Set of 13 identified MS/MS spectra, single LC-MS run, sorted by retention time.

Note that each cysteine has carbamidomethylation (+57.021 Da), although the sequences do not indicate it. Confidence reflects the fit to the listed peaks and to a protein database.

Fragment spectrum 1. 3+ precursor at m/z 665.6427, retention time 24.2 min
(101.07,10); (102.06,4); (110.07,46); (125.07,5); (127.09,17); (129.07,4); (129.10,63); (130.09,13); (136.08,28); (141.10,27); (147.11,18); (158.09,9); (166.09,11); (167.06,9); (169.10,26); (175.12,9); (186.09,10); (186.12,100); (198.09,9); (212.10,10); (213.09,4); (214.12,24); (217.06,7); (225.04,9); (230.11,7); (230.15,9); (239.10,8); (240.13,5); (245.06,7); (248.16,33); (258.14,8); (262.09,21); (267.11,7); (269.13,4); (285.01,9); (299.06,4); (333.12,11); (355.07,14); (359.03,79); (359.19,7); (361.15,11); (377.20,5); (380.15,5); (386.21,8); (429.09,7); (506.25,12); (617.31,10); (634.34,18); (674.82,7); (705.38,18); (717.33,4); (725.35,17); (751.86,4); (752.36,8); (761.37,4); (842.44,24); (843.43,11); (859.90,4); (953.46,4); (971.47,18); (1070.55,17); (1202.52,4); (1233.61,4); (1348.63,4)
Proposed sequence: NVM[Oxidation]NATDYVEHAKEETK
Est. probability: 99%
Precursor error: +0.6 ppm
Taxon: Homo sapiens
Peaks accounted for: 102.06 imm E, 110.07 imm H, 129.10 y1-H2O, 130.09 y1-NH3, 136.08 imm Y, 147.11 y1, 158.09 NA-CO internal, 186.09 NA internal, 186.12 a2, 214.12 b2, 230.15 y2-H2O, 240.13 KE-H2O internal, 248.16 y2, 258.14 KE internal, 262.09 M[Oxidation]N internal, 267.11 EH internal, 333.12 M[Oxidation]NA internal, 359.19 y3-H2O, 361.15 b3, 377.20 y3, 380.15 TDY internal, 506.25 y4, 617.31 y10^2, 634.34 y5, 674.82 y11^2, 705.38 y6, 725.35 y12^2, 751.86 y13-H2O^2, 752.36 y13-NH3^2, 842.44 y7, 953.46 y8-H2O, 971.47 y8, 1070.55 y9, 1233.61 y10, 1348.63 y11

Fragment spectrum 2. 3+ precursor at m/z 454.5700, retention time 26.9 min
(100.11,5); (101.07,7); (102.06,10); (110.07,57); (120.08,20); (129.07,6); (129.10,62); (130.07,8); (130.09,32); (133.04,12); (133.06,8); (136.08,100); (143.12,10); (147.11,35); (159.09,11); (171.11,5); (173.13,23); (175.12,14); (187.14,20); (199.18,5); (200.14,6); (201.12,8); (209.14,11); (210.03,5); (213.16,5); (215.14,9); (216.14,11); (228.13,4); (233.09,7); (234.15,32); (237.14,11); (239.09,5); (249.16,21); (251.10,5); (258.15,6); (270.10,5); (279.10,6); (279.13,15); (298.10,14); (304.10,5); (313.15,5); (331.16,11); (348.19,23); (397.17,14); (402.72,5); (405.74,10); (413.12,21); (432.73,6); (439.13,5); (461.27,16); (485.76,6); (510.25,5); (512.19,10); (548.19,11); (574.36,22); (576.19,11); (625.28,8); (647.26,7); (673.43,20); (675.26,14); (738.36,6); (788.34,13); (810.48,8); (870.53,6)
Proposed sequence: IYN[Deamidated]CHVLLNSK
Est. probability: 95%
Precursor error: +5.3 ppm
Taxon: Homo sapiens
Peaks accounted for: 110.07 imm H, 129.10 y1-H2O, 130.09 y1-NH3, 133.04 imm C(cam), 136.08 imm Y, 147.11 y1, 200.14 LN-CO internal, 209.14 HV-CO internal, 213.16 VL internal, 216.14 y2-H2O, 228.13 LN internal, 234.15 y2, 237.14 HV internal, 249.16 a2, 251.10 YN[Deamidated]-CO internal, 270.10 CH-CO internal, 279.10 YN[Deamidated] internal, 298.10 CH internal, 331.16 y3-NH3, 348.19 y3, 397.17 CHV internal, 405.74 y7^2, 413.12 N[Deamidated]CH internal, 439.13 YN[Deamidated]C internal, 461.27 y4, 485.76 y8^2, 510.25 CHVL internal, 512.19 N[Deamidated]CHV internal, 574.36 y5, 576.19 YN[Deamidated]CH internal, 673.43 y6, 788.34 b6, 810.48 y7

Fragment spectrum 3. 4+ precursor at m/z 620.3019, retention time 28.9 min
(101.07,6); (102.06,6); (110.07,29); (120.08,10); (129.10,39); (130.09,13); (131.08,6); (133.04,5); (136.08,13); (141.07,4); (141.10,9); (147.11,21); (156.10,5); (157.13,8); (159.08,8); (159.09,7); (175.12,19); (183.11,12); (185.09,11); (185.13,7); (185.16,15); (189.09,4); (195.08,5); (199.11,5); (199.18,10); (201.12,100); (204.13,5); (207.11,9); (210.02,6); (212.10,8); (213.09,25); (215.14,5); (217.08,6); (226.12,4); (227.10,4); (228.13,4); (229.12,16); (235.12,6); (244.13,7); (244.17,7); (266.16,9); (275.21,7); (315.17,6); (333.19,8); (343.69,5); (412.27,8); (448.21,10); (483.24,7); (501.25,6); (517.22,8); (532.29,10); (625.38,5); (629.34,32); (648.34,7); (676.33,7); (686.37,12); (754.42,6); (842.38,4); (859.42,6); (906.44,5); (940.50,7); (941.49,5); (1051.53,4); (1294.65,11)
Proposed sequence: DLNPDIGTDKDPEQWENVHKK
Est. probability: 90%
Precursor error: -1.5 ppm
Taxon: Homo sapiens
Peaks accounted for: 101.07 imm Q, 102.06 imm E, 110.07 imm H, 129.10 y1-H2O, 130.09 y1-NH3, 147.11 y1, 159.09 imm W, 201.12 a2, 229.12 b2, 275.21 y2, 412.27 y3, 625.38 y5, 754.42 y6, 940.50 y7, 1051.53 y8-NH3, 1294.65 y10

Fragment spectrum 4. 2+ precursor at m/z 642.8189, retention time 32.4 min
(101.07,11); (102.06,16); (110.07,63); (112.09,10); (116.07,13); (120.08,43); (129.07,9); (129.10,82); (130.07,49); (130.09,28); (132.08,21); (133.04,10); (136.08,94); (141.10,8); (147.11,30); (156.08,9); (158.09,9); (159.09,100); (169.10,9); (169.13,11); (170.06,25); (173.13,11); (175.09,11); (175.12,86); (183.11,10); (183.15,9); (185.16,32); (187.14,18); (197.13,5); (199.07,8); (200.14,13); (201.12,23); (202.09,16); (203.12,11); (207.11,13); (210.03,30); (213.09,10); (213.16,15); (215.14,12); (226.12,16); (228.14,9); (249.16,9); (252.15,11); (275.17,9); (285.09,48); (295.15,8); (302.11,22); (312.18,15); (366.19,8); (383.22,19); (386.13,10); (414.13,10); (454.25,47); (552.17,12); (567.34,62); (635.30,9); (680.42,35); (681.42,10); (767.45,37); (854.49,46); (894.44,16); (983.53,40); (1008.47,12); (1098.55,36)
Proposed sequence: WDESSILAAHR
Est. probability: 99%
Precursor error: -2.0 ppm
Taxon: Homo sapiens
Peaks accounted for: 102.06 imm E, 110.07 imm H, 112.09 imm R-NH3, 158.09 y1-NH3, 159.09 imm W, 173.13 SI-CO internal, 175.12 y1, 183.11 SI-H2O internal, 201.12 SI internal, 295.15 y2-NH3, 302.11 b2, 312.18 y2, 366.19 y3-NH3, 383.22 y3, 454.25 y4, 567.34 y5, 680.42 y6, 767.45 y7, 854.49 y8, 983.53 y9, 1098.55 y10

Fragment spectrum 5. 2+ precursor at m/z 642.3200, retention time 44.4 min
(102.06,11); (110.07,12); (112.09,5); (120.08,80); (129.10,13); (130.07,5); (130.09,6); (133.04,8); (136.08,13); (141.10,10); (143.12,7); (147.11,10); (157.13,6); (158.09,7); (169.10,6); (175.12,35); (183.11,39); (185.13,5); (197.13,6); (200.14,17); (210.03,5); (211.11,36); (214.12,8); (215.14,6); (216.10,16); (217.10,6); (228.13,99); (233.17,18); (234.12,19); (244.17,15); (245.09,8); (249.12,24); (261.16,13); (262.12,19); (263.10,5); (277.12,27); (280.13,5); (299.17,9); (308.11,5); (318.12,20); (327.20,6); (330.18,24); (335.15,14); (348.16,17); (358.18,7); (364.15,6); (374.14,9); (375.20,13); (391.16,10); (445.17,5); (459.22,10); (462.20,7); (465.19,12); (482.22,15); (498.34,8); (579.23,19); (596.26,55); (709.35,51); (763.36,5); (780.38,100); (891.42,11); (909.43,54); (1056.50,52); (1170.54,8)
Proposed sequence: LNFEAINFCR
Est. probability: 90%
Precursor error: +9.8 ppm
Taxon: Homo sapiens
Peaks accounted for: 102.06 imm E, 112.09 imm R-NH3, 120.08 imm F, 133.04 imm C(cam), 157.13 AI-CO internal, 158.09 y1-NH3, 175.12 y1, 185.13 AI internal, 200.14 a2, 211.11 b2-NH3, 228.13 b2, 234.12 NF-CO internal, 249.12 FE-CO internal, 262.12 NF internal, 277.12 FE internal, 299.17 AIN internal, 308.11 FC internal, 318.12 y2-NH3, 335.15 y2, 348.16 FEA internal, 358.18 b3-NH3, 375.20 b3, 391.16 NFE internal, 462.20 NFEA internal, 465.19 y3-NH3, 482.22 y3, 579.23 y4-NH3, 596.26 y4, 709.35 y5, 763.36 y6-NH3, 780.38 y6, 891.42 y7-H2O, 909.43 y7, 1056.50 y8, 1170.54 y9

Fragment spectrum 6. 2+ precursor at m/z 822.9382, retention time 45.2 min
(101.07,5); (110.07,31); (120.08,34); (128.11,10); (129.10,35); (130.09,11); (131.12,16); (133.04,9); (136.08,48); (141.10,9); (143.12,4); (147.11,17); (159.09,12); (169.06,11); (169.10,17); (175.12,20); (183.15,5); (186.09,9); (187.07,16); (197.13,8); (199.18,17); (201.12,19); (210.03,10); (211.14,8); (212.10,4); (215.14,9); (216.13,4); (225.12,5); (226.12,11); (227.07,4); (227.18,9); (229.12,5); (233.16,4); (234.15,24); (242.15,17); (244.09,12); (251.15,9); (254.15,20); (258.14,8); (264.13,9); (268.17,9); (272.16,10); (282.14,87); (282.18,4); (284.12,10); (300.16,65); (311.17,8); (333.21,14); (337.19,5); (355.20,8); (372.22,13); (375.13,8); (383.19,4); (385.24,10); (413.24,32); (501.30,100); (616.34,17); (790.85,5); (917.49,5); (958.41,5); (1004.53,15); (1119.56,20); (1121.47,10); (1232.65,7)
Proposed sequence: [Acetyl]-GSLLIDSSTIDPAVSK
Est. probability: 99%
Precursor error: +0.0 ppm
Taxon: Homo sapiens
Peaks accounted for: 129.10 y1-H2O, 130.09 y1-NH3, 141.10 PA-CO internal, 147.11 y1, 169.06 b2-H2O, 169.10 PA internal, 187.07 b2, 197.13 TI-H2O internal, 199.18 LL-CO internal, 201.12 SL internal, 215.14 TI internal, 216.13 y2-H2O, 227.18 LL internal, 229.12 ID internal, 234.15 y2, 258.14 AVS internal, 268.17 PAV internal, 272.16 a3, 282.14 b3-H2O, 284.12 DPA internal, 300.16 b3, 333.21 y3, 355.20 PAVS internal, 383.19 DPAV internal, 385.24 a4, 413.24 b4, 501.30 y5, 616.34 y6, 917.49 y9, 1004.53 y10, 1119.56 y11, 1232.65 y12

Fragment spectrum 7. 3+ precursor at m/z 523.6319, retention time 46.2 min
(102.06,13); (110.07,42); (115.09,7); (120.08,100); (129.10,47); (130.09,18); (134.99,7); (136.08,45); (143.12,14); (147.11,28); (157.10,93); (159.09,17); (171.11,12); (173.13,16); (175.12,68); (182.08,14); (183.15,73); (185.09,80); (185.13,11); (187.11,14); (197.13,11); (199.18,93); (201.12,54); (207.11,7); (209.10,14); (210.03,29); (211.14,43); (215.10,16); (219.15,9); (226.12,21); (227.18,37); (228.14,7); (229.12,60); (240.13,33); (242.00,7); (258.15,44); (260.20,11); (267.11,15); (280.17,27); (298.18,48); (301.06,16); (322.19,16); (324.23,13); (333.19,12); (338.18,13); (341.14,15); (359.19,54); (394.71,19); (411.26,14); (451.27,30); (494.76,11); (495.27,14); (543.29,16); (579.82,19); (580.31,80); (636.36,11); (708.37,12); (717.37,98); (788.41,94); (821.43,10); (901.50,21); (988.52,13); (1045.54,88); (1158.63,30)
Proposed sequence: SPILLGSLAHQ[Deamidated]IYR
Est. probability: 99%
Precursor error: +1.0 ppm
Taxon: Homo sapiens
Peaks accounted for: 110.07 imm H, 136.08 imm Y, 143.12 LG-CO internal, 157.10 a2, 171.11 LG internal, 173.13 SL-CO internal, 175.12 y1, 183.15 PI-CO internal, 185.09 b2, 185.13 LA internal, 199.18 IL-CO internal, 201.12 SL internal, 209.10 AH internal, 211.14 PI internal, 227.18 IL internal, 240.13 LGS-H2O internal, 258.15 LGS internal, 267.11 HQ[Deamidated] internal, 280.17 b3-H2O, 298.18 b3, 322.19 LAH internal, 324.23 PIL internal, 338.18 y2, 359.19 y5^2, 394.71 y6^2, 411.26 b4, 451.27 y3, 494.76 y8^2, 579.82 y10^2, 580.31 y4, 636.36 y11^2, 717.37 y5, 788.41 y6, 901.50 y7, 988.52 y8, 1045.54 y9, 1158.63 y10

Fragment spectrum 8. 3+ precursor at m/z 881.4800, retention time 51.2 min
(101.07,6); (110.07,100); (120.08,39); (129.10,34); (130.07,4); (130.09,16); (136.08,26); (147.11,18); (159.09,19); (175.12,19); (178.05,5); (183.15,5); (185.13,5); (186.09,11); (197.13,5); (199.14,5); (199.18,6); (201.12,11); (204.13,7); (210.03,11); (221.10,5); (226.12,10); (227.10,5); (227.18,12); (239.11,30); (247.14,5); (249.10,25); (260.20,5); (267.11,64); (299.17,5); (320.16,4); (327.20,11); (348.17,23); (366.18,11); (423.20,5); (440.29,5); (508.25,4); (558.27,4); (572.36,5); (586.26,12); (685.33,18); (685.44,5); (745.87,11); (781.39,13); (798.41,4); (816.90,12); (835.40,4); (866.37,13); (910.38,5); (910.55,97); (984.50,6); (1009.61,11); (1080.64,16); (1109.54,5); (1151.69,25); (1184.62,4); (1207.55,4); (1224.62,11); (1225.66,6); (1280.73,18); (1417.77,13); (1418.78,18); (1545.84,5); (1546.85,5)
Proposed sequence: HEVGYVLGQLQHEAAVPQLAAALAR with an M+1 precursor
Est. probability: 90%
Taxon: Homo sapiens
Peaks accounted for: 101.07 imm Q, 110.07 imm H, 136.08 imm Y, 175.12 y1, 185.13 LA internal, 186.09 GQ internal, 197.13 VP internal, 226.12 PQ internal, 239.11 a2, 249.10 b2-H2O, 267.11 b2, 299.17 LGQ internal, 320.16 VGY internal, 327.20 LAAA internal, 348.17 b3-H2O, 366.18 b3, 423.20 b4, 508.25 LQHE internal, 558.27 a5, 572.36 y6, 586.26 b5, 685.33 b6, 685.44 y7, 745.87 b13^2, 781.39 b14^2, 798.41 b7, 816.90 b15^2, 910.55 y9, 1009.61 y10, 1080.64 y11, 1151.69 y12, 1224.62 b11, 1225.66 b24-NH3^2, 1280.73 y13, 1417.77 y14, 1418.78 y14 isotope, 1545.84 y15, 1546.85 y15 isotope

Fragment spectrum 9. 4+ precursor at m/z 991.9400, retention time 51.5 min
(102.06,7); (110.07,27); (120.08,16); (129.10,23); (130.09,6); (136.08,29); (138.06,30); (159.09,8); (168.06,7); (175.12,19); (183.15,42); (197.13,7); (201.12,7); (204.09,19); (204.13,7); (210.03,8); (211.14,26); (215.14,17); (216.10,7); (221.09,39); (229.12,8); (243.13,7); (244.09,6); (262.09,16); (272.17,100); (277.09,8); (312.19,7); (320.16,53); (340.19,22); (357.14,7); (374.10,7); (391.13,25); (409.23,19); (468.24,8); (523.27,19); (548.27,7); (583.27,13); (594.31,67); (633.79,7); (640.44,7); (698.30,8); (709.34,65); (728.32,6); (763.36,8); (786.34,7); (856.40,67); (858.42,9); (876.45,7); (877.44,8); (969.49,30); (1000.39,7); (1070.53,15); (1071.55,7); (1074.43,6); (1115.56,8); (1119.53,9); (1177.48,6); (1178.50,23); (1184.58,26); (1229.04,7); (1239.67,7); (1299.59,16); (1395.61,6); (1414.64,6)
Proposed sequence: YGVLDTNIENM[Oxidation]ELTPLEQDDEDDDNTLFDANHPR
Est. probability: 99%
Precursor error: +2.0 ppm
Taxon: Homo sapiens
Peaks accounted for: 102.06 imm E, 110.07 imm H, 120.08 imm F, 136.08 imm Y, 175.12 y1, 183.15 PL-CO internal, 197.13 LT-H2O internal, 201.12 LD-CO internal, 211.14 PL internal, 215.14 LT internal, 216.10 TN internal, 221.09 b2, 229.12 LD internal, 243.13 IE internal, 244.09 EN internal, 262.09 NM[Oxidation] internal, 272.17 y2, 277.09 M[Oxidation]E internal, 312.19 LTP internal, 320.16 b3, 340.19 PLE internal, 391.13 ENM[Oxidation] internal, 409.23 y3, 468.24 PLEQ internal, 523.27 y4, 548.27 b5, 583.27 PLEQD internal, 594.31 y5, 698.30 PLEQDD internal, 709.34 y6, 763.36 b7, 856.40 y7, 876.45 b8, 877.44 b8 isotope, 969.49 y8, 1000.39 y17-NH3^2, 1070.53 y9, 1119.53 b10, 1178.50 y20^2, 1184.58 y10, 1395.61 b12, 1414.64 y12

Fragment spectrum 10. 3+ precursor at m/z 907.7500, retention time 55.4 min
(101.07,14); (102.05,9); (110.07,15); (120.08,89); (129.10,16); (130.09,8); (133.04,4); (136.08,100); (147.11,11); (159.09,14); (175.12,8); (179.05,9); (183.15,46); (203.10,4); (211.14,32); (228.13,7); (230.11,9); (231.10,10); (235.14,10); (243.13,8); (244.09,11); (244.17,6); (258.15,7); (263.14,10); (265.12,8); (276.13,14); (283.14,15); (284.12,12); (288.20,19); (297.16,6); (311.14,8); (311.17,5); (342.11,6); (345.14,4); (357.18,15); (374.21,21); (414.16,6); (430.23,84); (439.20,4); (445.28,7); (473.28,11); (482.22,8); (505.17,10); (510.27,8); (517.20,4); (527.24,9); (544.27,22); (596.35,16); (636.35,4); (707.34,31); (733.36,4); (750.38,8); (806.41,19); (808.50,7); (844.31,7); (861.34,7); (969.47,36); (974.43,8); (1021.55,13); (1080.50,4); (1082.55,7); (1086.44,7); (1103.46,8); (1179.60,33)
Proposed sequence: TENCIENLEYFQ[Deamidated]PIYVYNPGEK
Est. probability: 90%
Runners-up: TENCIENLEYFQPIYVYNPGEK with an M+1 precursor, 10%
Either deamidation, or the instrument picked a heavier isotope.
Precursor error: -1.3 ppm
Taxon: Homo sapiens
Peaks accounted for (top candidate): 102.05 imm E, 120.08 imm F, 129.10 y1-H2O, 130.09 y1-NH3, 133.04 imm C(cam), 136.08 imm Y, 147.11 y1, 183.15 PI-CO internal, 203.10 a2, 211.14 PI internal, 228.13 NL internal, 231.10 b2, 235.14 YV-CO internal, 243.13 IE internal, 244.09 EN internal, 258.15 y2-H2O, 263.14 YV internal, 283.14 YF-CO internal, 284.12 PGE internal, 311.14 YF internal, 345.14 b3, 357.18 IEN internal, 374.21 PIY internal, 430.23 y4, 473.28 PIYV internal, 505.17 b4, 517.20 ENCI internal, 527.24 y5-NH3, 544.27 y5, 707.34 y6, 750.38 PIYVYN internal, 806.41 y7, 844.31 b7-NH3, 861.34 b7, 969.47 y8, 974.43 b8, 1082.55 y9, 1086.44 b9-NH3, 1103.46 b9, 1179.60 y10

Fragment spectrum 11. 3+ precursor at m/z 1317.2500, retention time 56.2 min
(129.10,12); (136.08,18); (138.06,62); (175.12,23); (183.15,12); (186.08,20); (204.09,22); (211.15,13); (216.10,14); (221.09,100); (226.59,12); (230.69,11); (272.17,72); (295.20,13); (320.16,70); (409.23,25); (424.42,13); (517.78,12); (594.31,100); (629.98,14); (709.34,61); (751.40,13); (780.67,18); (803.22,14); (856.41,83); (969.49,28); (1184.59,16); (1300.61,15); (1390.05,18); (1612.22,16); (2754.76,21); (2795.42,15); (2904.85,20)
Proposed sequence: YGVLDTNIENMELTPLEQDDEDDDNTLFDANHPR with an M+1 precursor
Est. probability: 85%
Taxon: Homo sapiens
Peaks accounted for: 136.08 imm Y, 175.12 y1, 183.15 PL-CO internal, 211.15 PL internal, 216.10 TN internal, 221.09 b2, 272.17 y2, 320.16 b3, 409.23 y3, 594.31 y5, 709.34 y6, 856.41 y7, 969.49 y8, 1184.59 y10

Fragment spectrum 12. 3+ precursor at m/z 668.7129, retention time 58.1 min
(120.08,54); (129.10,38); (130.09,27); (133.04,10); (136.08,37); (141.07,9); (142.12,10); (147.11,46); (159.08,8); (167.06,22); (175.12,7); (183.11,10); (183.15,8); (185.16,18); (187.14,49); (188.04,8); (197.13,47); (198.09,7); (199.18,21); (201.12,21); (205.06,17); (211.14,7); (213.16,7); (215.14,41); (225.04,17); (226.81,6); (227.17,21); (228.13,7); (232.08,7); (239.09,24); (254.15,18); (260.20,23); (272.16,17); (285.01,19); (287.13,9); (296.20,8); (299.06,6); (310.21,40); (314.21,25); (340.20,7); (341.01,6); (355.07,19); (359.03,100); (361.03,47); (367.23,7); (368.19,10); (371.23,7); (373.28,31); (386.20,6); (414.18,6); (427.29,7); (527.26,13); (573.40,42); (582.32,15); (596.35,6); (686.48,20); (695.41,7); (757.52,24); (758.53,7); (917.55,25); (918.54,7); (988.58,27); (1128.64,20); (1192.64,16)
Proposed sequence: ITIVGTGAVGM[Oxidation]ACAISILLK
Est. probability: 99%
Precursor error: +0.5 ppm
Taxon: Homo sapiens
Peaks accounted for: 129.10 y1-H2O, 130.09 y1-NH3, 133.04 imm C(cam), 147.11 y1, 187.14 y3^2, 197.13 b2-H2O, 215.14 b2, 228.13 GAV internal, 254.15 AIS-H2O internal, 260.20 y2, 272.16 AIS internal, 287.13 GTGA internal, 296.20 TIV-H2O internal, 310.21 b3-H2O, 314.21 TIV internal, 371.23 TIVG internal, 373.28 y3, 427.29 b4, 573.40 y5, 686.48 y6, 695.41 b8-H2O, 757.52 y7, 917.55 y8, 988.58 y9, 1128.64 y11-CH4SO, 1192.64 y11

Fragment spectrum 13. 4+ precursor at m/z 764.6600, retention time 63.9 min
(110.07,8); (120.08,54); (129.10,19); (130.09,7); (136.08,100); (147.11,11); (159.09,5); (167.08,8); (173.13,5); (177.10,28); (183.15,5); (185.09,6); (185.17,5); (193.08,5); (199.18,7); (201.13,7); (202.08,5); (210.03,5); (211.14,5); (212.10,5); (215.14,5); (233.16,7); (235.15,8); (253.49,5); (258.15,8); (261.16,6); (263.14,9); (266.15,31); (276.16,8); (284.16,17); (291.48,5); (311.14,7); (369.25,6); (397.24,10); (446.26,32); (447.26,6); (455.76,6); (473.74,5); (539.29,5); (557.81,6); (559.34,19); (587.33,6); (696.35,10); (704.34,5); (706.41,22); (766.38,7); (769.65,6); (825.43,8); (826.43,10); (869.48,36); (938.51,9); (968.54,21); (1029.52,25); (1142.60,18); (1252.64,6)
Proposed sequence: GFPVAHSIYGIPSVINSANYVYFLGLEK
Est. probability: 90%
Precursor error: +8.3 ppm
Taxon: Homo sapiens
Peaks accounted for: 110.07 imm H, 120.08 imm F, 129.10 y1-H2O, 130.09 y1-NH3, 136.08 imm Y, 147.11 y1, 167.08 PS-H2O internal, 177.10 a2, 183.15 IP-CO internal, 185.09 PS internal, 201.13 SI internal, 202.08 NS internal, 211.14 IP internal, 233.16 FL-CO internal, 235.15 YV-CO internal, 258.15 y2-H2O, 261.16 FL internal, 263.14 YV internal, 266.15 PSV-H2O internal, 276.16 y2, 284.16 PSV internal, 311.14 YF internal, 397.24 IPSV internal, 446.26 y4, 559.34 y5, 696.35 b7, 706.41 y6, 869.48 y7, 968.54 y8, 1029.52 b10, 1142.60 b11

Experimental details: The sample is from Homo sapiens. Experimental condition: material: ejaculated spermatozoa. Protease used: trypsin. The fragmentation method was HCD.